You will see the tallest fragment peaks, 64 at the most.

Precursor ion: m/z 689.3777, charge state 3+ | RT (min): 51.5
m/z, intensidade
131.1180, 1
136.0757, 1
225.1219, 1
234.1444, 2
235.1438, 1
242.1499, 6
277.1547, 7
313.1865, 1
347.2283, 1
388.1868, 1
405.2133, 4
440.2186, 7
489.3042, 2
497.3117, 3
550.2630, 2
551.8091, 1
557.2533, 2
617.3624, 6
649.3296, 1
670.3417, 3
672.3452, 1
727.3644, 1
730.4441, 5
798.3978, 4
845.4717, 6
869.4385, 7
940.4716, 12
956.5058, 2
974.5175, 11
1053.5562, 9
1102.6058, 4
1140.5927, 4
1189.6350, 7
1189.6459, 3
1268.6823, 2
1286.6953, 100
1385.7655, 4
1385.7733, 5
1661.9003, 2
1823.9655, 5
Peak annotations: [(234.14, "y2 +SK"), (347.23, "y3 +L"), (489.30, "y5 +AA"), (617.36, "y7 +GA"), (730.44, "y8 +L"), (845.47, "y9 +D"), (974.52, "y10 +E"), (1102.61, "y11 +K"), (551.81, "y11++"), (1189.65, "y12 +S"), (1286.70, "y13 +P"), (1385.77, "y14 +V"), (1661.90, "y16 +IY"), (242.15, "b2 +IQ"), (405.21, "b3 +Y"), (956.51, "y10-H2O"), (1268.68, "y13-H2O"), (225.12, "b2-NH3"), (388.19, "b3-NH3"), (277.15, "int(YI)"), (313.19, "int(PSK)"), (440.22, "int(YIY)"), (557.25, "int(PSKED)"), (670.34, "int(PSKEDL)"), (136.08, "Y immonium")]
Ranking: {"IQYIYVPSKEDLGAAALSK": 0.99}
Chemical formula: C95H152N22O29
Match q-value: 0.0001
Species: Chlamydomonas reinhardtii
Neutral mass: 2065.111 Da
Order not fixed by the main ion series: I1-Q2, I4-Y5, G13-A14, S18-K19

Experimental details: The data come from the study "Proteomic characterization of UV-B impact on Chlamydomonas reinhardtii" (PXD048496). The biological source of the sample is Chlamydomonas reinhardtii. Proteolysis: trypsin. Instrument | Q Exactive HF.